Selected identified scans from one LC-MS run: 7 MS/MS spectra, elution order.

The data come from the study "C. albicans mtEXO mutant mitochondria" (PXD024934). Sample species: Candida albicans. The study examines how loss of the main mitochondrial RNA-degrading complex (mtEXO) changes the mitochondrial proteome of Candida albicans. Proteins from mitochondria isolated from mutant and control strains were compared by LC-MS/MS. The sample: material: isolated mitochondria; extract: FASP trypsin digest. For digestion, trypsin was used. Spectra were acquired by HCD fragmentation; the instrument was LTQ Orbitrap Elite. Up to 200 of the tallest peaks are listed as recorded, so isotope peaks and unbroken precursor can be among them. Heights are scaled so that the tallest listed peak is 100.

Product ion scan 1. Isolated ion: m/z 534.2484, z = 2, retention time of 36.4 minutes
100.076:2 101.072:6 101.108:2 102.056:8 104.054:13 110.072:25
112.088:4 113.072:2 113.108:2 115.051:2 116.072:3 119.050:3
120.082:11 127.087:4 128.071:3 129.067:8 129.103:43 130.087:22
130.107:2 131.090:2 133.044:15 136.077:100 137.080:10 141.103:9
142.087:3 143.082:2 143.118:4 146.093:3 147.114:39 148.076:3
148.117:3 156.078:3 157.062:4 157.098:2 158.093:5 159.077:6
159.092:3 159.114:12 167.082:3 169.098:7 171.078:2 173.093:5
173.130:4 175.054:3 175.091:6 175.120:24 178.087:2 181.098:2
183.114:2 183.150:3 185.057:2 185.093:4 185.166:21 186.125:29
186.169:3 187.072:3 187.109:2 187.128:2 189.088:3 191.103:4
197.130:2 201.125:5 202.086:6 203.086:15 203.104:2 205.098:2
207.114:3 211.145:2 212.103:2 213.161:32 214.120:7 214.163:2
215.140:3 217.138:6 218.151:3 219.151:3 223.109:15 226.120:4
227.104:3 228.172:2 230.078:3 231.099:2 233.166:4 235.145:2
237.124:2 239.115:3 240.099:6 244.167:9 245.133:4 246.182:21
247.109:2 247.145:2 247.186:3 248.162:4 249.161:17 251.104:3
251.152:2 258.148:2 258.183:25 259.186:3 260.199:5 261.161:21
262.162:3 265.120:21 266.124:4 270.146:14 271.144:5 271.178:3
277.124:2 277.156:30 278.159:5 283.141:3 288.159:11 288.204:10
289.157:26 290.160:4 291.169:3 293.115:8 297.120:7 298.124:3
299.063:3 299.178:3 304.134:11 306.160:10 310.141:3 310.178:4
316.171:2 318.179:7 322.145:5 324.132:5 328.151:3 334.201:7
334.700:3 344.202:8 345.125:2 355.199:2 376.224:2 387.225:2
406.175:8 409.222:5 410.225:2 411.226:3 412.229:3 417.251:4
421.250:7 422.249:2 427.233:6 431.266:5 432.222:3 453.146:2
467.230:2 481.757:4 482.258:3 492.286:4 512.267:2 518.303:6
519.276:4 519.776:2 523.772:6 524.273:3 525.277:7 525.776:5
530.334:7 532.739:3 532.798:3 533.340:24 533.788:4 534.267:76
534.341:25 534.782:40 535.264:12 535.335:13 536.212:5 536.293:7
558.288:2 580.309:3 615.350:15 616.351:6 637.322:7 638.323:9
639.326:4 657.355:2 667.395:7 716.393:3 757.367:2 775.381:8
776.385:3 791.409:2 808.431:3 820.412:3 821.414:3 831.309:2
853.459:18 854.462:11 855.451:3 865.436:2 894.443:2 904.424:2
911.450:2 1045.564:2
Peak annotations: 101.108 -> imm. K, 102.056 -> imm. E, 129.103 -> y1-H2O, 130.087 -> y1-NH3, 130.107 -> y1-H2O iso1, 131.090 -> y1-NH3 iso1, 133.044 -> imm. C(cam), 136.077 -> imm. Y, 137.080 -> imm. Y iso1, 147.114 -> y1, 148.117 -> y1 iso1, 258.148 -> internal-SLG, 261.161 -> y2, 262.162 -> y2 iso1, 265.120 -> a2, 266.124 -> a2 iso1, 293.115 -> b2, 318.179 -> y3, 345.125 -> internal-C[Carbamidomethyl]PS, 355.199 -> internal-PSLG, 431.266 -> y4, 453.146 -> b3, 518.303 -> y5, 615.350 -> y6, 616.351 -> y6 iso1, 757.367 -> y7-H2O, 775.381 -> y7, 776.385 -> y7 iso1, 904.424 -> y8
Sequence: YEC[Carbamidomethyl]PSLGNK (confident)
PTMs: carbamidomethylation on C3
Cleavages seen: 8 of 8
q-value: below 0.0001

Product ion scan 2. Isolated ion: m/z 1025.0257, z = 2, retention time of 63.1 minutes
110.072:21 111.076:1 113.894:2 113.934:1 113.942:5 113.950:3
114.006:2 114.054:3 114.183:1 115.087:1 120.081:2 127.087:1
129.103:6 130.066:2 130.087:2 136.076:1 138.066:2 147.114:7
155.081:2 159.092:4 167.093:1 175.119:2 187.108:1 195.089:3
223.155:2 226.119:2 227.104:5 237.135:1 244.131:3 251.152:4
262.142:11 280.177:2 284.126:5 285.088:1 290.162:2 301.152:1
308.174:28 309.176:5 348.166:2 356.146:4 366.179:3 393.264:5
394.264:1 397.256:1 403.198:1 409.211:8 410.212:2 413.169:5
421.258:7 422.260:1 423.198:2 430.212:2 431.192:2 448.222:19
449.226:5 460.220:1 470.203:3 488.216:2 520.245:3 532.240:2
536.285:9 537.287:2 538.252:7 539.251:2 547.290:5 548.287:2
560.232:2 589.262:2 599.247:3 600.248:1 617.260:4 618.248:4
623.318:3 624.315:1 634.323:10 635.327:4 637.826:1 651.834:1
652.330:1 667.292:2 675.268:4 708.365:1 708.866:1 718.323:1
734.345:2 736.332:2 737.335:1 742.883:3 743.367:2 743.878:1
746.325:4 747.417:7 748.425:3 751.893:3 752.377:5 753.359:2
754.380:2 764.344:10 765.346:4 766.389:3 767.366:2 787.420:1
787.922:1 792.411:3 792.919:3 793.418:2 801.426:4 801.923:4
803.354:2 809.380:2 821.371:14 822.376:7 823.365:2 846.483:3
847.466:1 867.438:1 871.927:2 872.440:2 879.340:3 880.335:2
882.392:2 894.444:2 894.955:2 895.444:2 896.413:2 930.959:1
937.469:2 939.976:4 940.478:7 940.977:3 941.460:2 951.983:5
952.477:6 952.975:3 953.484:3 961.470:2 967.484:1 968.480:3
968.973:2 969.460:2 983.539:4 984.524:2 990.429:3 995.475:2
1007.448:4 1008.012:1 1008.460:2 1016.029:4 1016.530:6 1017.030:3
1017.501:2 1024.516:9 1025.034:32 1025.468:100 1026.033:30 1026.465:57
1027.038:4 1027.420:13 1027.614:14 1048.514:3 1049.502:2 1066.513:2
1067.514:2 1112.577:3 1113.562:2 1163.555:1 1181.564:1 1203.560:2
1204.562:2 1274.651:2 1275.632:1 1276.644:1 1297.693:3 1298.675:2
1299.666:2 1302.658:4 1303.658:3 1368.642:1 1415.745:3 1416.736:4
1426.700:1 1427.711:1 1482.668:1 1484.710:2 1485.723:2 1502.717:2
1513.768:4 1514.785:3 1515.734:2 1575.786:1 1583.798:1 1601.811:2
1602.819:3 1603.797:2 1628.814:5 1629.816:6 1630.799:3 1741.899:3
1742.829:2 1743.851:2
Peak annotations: 110.072 -> imm. H, 111.076 -> imm. H iso1, 129.103 -> y1-H2O, 130.087 -> y1-NH3, 147.114 -> y1, 159.092 -> imm. W, 167.093 -> internal-GH-CO, 187.108 -> internal-SV, 195.089 -> internal-GH, 223.155 -> internal-HL-CO, 237.135 -> internal-HV, 244.131 -> y2-H2O, 251.152 -> internal-HL, 262.142 -> y2, 280.177 -> a3, 290.162 -> b3-H2O, 308.174 -> b3, 309.176 -> b3 iso1, 366.179 -> internal-HLD, 393.264 -> a4, 394.264 -> a4 iso1, 421.258 -> b4, 422.260 -> b4 iso1, 423.198 -> internal-GHLD, 430.212 -> y3-H2O, 431.192 -> y3-NH3, 448.222 -> y3, 449.226 -> y3 iso1, 488.216 -> internal-SVWD, 536.285 -> b5, 537.287 -> b5 iso1, 547.290 -> y4, 623.318 -> b6, 634.323 -> y5, 635.327 -> y5 iso1, 651.834 -> b12^2, 652.330 -> b12^2 iso1, 708.365 -> b13^2, 708.866 -> b13^2 iso1, 734.345 -> b7-H2O, 742.883 -> b14-H2O^2, 743.367 -> b14-NH3^2, 747.417 -> y6, 748.425 -> y6 iso1, 751.893 -> b14^2, 792.411 -> b15-H2O^2, 792.919 -> b15-NH3^2, 793.418 -> b15-NH3^2 iso1, 801.426 -> b15^2, 801.923 -> b15^2 iso1, 809.380 -> b8, 846.483 -> y7, 894.444 -> b16^2, 930.959 -> y16-H2O^2, 937.469 -> b9, 939.976 -> y16^2, 940.478 -> y16^2 iso1, 940.977 -> y16^2 iso2, 951.983 -> b17^2, 952.477 -> b17^2 iso1, 952.975 -> b17^2 iso2, 953.484 -> b17^2 iso3, 968.480 -> y17^2, 983.539 -> y8, 1016.029 -> p-H2O^2, 1016.530 -> p-NH3^2, 1017.030 -> p-NH3^2 iso1, 1025.034 -> p^2, 1048.514 -> b10-H2O, 1049.502 -> b10-NH3, 1066.513 -> b10, 1067.514 -> b10 iso1, 1112.577 -> y9, 1203.560 -> b11, 1204.562 -> b11 iso1, 1274.651 -> a12, 1297.693 -> y11, 1302.658 -> b12, 1303.658 -> b12 iso1, 1415.745 -> b13, 1416.736 -> b13 iso1, 1513.768 -> y13, 1583.798 -> b15-H2O, 1601.811 -> b15, 1602.819 -> b15 iso1, 1628.814 -> y14, 1629.816 -> y14 iso1, 1741.899 -> y15
Sequence: LGHLDSEGKEHVLSVWDK (confident)
PTMs: none
Cleavages seen: 17 of 17
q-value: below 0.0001
Species: Candida albicans

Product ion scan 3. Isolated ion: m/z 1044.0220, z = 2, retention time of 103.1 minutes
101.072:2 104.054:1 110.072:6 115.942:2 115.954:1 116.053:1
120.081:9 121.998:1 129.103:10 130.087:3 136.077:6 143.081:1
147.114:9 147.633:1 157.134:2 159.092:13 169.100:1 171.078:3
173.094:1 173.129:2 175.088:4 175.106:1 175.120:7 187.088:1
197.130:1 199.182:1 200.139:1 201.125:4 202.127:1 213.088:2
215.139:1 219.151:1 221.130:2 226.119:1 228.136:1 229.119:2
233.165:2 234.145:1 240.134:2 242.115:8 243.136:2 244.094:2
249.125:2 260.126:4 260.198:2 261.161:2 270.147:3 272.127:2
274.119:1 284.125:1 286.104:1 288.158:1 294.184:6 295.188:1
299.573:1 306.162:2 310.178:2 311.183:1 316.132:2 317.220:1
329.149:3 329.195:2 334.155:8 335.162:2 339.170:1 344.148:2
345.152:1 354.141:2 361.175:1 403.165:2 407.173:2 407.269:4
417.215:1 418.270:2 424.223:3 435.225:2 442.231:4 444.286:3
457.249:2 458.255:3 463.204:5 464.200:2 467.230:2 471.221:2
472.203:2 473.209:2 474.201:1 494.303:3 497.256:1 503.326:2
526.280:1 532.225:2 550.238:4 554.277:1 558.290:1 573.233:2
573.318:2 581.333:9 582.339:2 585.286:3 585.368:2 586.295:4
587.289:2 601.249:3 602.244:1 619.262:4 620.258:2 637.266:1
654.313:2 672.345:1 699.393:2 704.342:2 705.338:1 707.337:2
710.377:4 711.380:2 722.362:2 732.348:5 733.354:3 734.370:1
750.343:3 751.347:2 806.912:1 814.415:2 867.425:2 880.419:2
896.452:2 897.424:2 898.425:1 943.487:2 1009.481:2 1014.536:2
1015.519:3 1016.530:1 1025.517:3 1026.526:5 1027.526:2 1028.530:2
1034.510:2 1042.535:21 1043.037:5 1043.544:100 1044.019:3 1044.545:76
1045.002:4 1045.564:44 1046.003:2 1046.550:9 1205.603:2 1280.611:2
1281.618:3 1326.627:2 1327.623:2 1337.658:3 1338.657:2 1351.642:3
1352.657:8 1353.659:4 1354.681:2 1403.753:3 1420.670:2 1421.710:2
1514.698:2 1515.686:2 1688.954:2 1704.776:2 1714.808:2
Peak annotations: 104.054 -> imm. M, 129.103 -> y1-H2O, 130.087 -> y1-NH3, 136.077 -> imm. Y, 147.114 -> y1, 171.078 -> b2-H2O, 242.115 -> b3-H2O, 260.126 -> b3, 260.198 -> y2, 442.231 -> b5-H2O, 503.326 -> y4, 573.318 -> b6, 585.368 -> y5-NH3, 699.393 -> y6-H2O, 814.415 -> y14^2, 943.487 -> y8-H2O, 1025.517 -> b10, 1044.019 -> p^2, 1280.611 -> y11, 1281.618 -> y11 iso1, 1351.642 -> y12, 1514.698 -> y13, 1714.808 -> y15
Sequence: STAISLYASMTDEDVKDIK (confident)
PTMs: none
Cleavages seen: 10 of 18
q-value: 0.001
Species: Candida albicans

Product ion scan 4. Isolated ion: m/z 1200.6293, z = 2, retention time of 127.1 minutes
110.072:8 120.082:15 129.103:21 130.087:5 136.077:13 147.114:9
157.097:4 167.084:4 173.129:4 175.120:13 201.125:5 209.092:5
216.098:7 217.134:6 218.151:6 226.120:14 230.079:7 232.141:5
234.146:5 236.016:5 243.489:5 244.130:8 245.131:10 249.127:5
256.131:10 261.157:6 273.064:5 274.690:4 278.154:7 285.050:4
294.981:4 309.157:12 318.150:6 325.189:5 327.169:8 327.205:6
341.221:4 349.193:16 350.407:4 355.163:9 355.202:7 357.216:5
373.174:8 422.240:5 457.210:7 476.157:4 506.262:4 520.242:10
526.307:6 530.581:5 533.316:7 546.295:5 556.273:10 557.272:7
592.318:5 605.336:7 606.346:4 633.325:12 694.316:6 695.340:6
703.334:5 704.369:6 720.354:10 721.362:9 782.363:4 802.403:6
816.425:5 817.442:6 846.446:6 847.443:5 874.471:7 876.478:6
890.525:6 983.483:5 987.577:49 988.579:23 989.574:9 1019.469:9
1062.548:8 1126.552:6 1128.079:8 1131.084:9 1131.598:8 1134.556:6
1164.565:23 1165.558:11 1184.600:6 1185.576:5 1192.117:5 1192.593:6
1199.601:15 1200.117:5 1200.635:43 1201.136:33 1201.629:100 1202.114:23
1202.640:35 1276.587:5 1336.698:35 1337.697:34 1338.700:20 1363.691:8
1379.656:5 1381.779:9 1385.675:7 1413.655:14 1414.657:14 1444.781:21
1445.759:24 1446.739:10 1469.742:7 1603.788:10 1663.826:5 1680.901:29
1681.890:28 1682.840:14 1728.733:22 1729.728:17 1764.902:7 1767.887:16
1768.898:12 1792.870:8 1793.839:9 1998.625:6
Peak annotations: 110.072 -> imm. H, 120.082 -> imm. F, 129.103 -> y1-H2O, 130.087 -> y1-NH3, 147.114 -> y1, 226.120 -> b2-H2O, 244.130 -> b2, 278.154 -> y2, 349.193 -> y3, 355.163 -> b3-H2O, 373.174 -> b3, 520.242 -> b4, 526.307 -> internal-PPFLA, 533.316 -> y5, 605.336 -> a5, 633.325 -> b5, 703.334 -> b6-NH3, 720.354 -> b6, 890.525 -> y8, 987.577 -> y9, 988.579 -> y9 iso1, 989.574 -> y9 iso2, 1019.469 -> b9, 1192.117 -> p-NH3^2, 1276.587 -> b12, 1381.779 -> y13, 1385.675 -> a13, 1413.655 -> b13, 1414.657 -> b13 iso1, 1663.826 -> y16-NH3, 1680.901 -> y16, 1681.890 -> y16 iso1, 1767.887 -> y17, 1768.898 -> y17 iso1
Sequence: DKEFLSPSDSGLHPPFLAIAMK (confident)
PTMs: none
Cleavages seen: 13 of 21
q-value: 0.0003
Species: Candida albicans

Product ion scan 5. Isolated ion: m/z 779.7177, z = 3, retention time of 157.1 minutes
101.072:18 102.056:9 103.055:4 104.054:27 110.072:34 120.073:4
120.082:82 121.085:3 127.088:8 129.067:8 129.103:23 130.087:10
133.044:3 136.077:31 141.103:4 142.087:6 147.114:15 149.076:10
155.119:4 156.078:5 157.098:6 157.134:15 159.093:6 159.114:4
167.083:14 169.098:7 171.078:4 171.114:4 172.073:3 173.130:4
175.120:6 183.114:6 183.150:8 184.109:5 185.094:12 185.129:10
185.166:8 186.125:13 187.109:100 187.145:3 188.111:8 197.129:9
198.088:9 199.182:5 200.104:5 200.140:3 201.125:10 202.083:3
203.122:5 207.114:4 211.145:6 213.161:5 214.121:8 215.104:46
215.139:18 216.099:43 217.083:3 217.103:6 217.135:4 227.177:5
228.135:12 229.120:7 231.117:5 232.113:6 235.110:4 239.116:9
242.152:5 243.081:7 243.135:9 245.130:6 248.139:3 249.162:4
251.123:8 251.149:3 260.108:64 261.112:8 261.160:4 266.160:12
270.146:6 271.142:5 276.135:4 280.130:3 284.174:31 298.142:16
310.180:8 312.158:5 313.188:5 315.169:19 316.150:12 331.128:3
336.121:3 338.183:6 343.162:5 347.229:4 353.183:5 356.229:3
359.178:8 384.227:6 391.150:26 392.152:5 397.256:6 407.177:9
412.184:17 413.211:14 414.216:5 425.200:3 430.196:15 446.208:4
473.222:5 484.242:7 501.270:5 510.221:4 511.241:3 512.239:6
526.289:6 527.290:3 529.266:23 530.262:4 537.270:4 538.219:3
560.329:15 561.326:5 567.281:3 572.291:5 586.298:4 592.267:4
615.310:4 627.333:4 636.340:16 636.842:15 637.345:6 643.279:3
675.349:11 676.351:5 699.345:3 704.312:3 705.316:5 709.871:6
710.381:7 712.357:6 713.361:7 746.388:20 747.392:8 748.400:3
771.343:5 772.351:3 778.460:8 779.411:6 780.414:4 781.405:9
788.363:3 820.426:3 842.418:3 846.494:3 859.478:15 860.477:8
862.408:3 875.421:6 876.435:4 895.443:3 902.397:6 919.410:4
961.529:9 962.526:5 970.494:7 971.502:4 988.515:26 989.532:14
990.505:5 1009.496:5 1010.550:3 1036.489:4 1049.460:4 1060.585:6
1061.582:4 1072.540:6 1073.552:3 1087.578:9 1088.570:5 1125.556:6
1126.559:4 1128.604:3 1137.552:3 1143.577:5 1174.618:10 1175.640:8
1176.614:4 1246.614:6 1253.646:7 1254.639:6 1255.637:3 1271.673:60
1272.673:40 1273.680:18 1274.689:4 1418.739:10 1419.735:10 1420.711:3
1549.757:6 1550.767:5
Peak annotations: 101.072 -> imm. Q, 102.056 -> imm. E, 104.054 -> imm. M, 110.072 -> imm. H, 120.082 -> imm. F, 121.085 -> imm. F iso1, 129.103 -> y1-H2O, 130.087 -> y1-NH3, 136.077 -> imm. Y, 147.114 -> y1, 157.098 -> internal-PS-CO, 157.134 -> internal-IA-CO, 167.083 -> internal-PS-H2O, 173.130 -> internal-VT-CO, 183.114 -> internal-VT-H2O, 185.094 -> internal-PS, 185.129 -> internal-IA, 186.125 -> internal-NV-CO, 187.109 -> a2, 188.111 -> a2 iso1, 198.088 -> internal-TN-H2O, 201.125 -> internal-VT, 203.122 -> internal-VM-CO, 214.121 -> internal-NV, 215.104 -> b2, 215.139 -> internal-EI-CO, 216.099 -> internal-TN, 217.103 -> internal-TN iso1, 217.135 -> internal-FP-CO, 229.120 -> internal-VE, 231.117 -> internal-VM, 232.113 -> internal-MQ-CO, 243.135 -> internal-EI, 245.130 -> internal-FP, 251.149 -> internal-IH, 260.108 -> internal-MQ, 261.112 -> internal-MQ iso1, 284.174 -> y2, 298.142 -> b3-H2O, 315.169 -> internal-VTN, 316.150 -> b3, 338.183 -> y5^2, 359.178 -> internal-VMQ, 391.150 -> internal-MQM, 392.152 -> internal-MQM iso1, 397.256 -> y3, 407.177 -> internal-QMF, 412.184 -> b4-H2O, 414.216 -> internal-YIH, 430.196 -> b4, 446.208 -> internal-TNVM, 473.222 -> internal-NVMQ, 501.270 -> a5, 512.239 -> b5-NH3, 526.289 -> internal-PSVEI, 527.290 -> internal-PSVEI iso1, 529.266 -> b5, 538.219 -> internal-MQMF, 560.329 -> y4, 627.333 -> y11-H2O^2, 636.340 -> y11^2, 636.842 -> y11^2 iso1, 637.345 -> y11^2 iso2, 643.279 -> b6-NH3, 675.349 -> y5, 676.351 -> y5 iso1, 709.871 -> y12^2, 746.388 -> y6, 747.392 -> y6 iso1, 748.400 -> y6 iso2, 771.343 -> b7-NH3, 772.351 -> b7-NH3 iso1, 788.363 -> b7, 859.478 -> y7, 860.477 -> y7 iso1, 919.410 -> b8, 970.494 -> y8-H2O, 971.502 -> y8-H2O iso1, 988.515 -> y8, 1049.460 -> b9-NH3, 1087.578 -> y9, 1174.618 -> y10, 1253.646 -> y11-H2O, 1254.639 -> y11-H2O iso1, 1255.637 -> y11-H2O iso2, 1271.673 -> y11, 1272.673 -> y11 iso1, 1273.680 -> y11 iso2, 1274.689 -> y11 iso3, 1418.739 -> y12, 1419.735 -> y12 iso1
Sequence: DVTNVMQMFPSVEIADYIHK (confident)
PTMs: none
Cleavages seen: 17 of 19
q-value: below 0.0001
Species: Candida albicans

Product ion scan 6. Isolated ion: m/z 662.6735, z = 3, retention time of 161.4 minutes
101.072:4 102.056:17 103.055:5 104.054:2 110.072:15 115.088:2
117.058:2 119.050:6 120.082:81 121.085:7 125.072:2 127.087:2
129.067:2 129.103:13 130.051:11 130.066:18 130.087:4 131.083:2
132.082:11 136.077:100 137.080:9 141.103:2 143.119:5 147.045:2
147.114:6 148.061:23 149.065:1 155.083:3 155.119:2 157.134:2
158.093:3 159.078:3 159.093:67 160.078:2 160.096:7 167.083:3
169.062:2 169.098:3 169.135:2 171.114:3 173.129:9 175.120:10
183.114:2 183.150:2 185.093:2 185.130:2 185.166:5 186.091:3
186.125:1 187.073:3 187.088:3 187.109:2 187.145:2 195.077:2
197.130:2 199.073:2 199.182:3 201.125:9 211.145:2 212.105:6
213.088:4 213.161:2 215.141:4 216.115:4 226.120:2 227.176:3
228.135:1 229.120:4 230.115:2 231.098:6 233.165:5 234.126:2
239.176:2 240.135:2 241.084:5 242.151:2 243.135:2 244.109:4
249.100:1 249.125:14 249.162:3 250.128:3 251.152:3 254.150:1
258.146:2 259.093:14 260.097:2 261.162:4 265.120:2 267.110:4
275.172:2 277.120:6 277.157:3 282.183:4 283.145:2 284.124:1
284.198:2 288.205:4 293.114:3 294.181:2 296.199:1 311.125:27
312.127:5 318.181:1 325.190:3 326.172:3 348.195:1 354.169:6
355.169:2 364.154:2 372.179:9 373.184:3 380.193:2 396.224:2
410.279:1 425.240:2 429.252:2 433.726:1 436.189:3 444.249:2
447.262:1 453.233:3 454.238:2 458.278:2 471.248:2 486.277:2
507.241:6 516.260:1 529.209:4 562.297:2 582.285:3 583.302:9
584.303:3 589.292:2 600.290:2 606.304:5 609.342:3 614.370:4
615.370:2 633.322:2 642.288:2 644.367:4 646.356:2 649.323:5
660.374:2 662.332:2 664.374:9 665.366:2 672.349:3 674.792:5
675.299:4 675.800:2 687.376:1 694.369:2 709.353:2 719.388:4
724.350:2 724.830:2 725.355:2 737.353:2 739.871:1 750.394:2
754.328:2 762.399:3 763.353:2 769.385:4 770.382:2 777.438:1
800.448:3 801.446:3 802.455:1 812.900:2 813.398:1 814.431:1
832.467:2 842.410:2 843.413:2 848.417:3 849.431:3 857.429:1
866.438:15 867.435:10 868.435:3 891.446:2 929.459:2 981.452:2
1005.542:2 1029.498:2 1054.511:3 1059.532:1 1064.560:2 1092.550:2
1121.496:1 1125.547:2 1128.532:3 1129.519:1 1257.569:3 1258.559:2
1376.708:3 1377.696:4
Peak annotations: 102.056 -> a1, 120.082 -> imm. F, 121.085 -> imm. F iso1, 130.051 -> y1-H2O, 136.077 -> imm. Y, 137.080 -> imm. Y iso1, 141.103 -> internal-PA-CO, 148.061 -> y1, 149.065 -> y1 iso1, 157.134 -> internal-AL-CO, 159.093 -> imm. W, 160.096 -> imm. W iso1, 169.098 -> internal-PA, 185.130 -> internal-AL, 185.166 -> internal-LV-CO, 201.125 -> internal-VE-CO, 213.161 -> internal-LV, 215.141 -> internal-EL-CO, 216.115 -> internal-GW-CO, 229.120 -> internal-VE, 231.098 -> a2, 233.165 -> internal-LF-CO, 241.084 -> b2-H2O, 243.135 -> internal-EL, 244.109 -> internal-GW, 249.162 -> internal-IY-CO, 259.093 -> b2, 260.097 -> b2 iso1, 261.162 -> internal-LF, 277.157 -> internal-IY, 282.183 -> internal-PAL, 293.114 -> y2-H2O, 311.125 -> y2, 312.127 -> y2 iso1, 318.181 -> internal-LFG, 354.169 -> b3-H2O, 355.169 -> b3-H2O iso1, 372.179 -> b3, 373.184 -> b3 iso1, 410.279 -> internal-KPAL, 429.252 -> internal-PALF, 453.233 -> b4-H2O, 454.238 -> b4-H2O iso1, 471.248 -> b4, 486.277 -> internal-PALFG, 582.285 -> b5-H2O, 600.290 -> b5, 763.353 -> b6, 891.446 -> b7, 1059.532 -> b9, 1376.708 -> b12
Sequence: EELVEYKPALFGWIYE (fairly confident)
PTMs: none
Cleavages seen: 10 of 15
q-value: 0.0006
Species: Candida albicans
Another precursor seems to contribute: FESIIHEFDPWFNFR, 3+, precursor 661.99. Ions: 175.120 -> y1, 277.120 -> b2, 364.154 -> b3, 583.302 -> y4, 769.385 -> y5, 866.438 -> y6, 1128.532 -> y8, 1257.569 -> y9

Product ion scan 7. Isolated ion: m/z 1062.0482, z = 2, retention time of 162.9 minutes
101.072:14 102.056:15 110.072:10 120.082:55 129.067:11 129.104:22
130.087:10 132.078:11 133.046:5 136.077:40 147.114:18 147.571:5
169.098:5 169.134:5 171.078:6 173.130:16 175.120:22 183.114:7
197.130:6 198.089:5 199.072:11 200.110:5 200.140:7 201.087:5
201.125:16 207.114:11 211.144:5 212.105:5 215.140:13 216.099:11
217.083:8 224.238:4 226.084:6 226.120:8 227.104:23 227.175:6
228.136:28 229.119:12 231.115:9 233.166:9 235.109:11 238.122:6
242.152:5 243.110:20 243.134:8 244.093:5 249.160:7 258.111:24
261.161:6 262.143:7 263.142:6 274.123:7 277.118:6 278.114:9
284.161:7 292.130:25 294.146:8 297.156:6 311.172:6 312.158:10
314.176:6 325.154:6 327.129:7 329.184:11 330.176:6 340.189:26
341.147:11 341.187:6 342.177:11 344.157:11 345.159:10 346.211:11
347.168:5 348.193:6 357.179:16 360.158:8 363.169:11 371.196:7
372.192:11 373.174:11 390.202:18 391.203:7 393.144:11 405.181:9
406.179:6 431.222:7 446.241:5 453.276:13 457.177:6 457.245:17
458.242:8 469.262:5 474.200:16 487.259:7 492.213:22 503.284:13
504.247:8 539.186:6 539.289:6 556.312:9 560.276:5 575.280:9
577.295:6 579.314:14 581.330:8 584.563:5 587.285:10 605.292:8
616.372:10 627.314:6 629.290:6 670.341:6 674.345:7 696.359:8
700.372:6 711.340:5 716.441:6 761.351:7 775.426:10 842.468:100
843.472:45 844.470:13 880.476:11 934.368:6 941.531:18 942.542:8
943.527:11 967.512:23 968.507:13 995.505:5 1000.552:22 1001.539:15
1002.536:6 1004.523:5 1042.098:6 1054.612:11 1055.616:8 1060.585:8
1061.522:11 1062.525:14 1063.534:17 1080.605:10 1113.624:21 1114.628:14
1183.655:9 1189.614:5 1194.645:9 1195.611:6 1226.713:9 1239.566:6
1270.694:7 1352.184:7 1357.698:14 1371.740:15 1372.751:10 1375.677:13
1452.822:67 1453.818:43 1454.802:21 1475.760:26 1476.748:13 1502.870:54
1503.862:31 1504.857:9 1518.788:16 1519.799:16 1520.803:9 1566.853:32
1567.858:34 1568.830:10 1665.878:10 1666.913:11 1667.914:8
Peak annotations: 101.072 -> imm. Q, 102.056 -> imm. E, 120.082 -> imm. F, 129.104 -> y1-H2O, 130.087 -> y1-NH3, 147.114 -> y1, 207.114 -> a2, 235.109 -> b2, 258.111 -> internal-GAE, 262.143 -> y2, 274.123 -> b3-H2O, 292.130 -> b3, 340.189 -> internal-PEL, 357.179 -> internal-IQD, 363.169 -> b4, 371.196 -> internal-GAEI, 372.192 -> y3-H2O, 373.174 -> y3-NH3, 390.202 -> y3, 391.203 -> y3 iso1, 405.181 -> internal-FGAE, 474.200 -> b5-H2O, 492.213 -> b5, 503.284 -> y4, 581.330 -> internal-PELIQ, 587.285 -> b6-H2O, 605.292 -> b6, 616.372 -> y5, 696.359 -> internal-PELIQD, 842.468 -> y7, 843.472 -> y7 iso1, 844.470 -> y7 iso2, 941.531 -> y8, 942.542 -> y8 iso1, 1054.612 -> y9, 1055.616 -> y9 iso1, 1183.655 -> y10, 1270.694 -> y11, 1371.740 -> y12, 1372.751 -> y12 iso1, 1518.788 -> y13, 1519.799 -> y13 iso1, 1520.803 -> y13 iso2
Sequence: SFGAEIFTSELVPELIQDK (fairly confident)
PTMs: none
Cleavages seen: 16 of 18
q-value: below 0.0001
Species: Candida albicans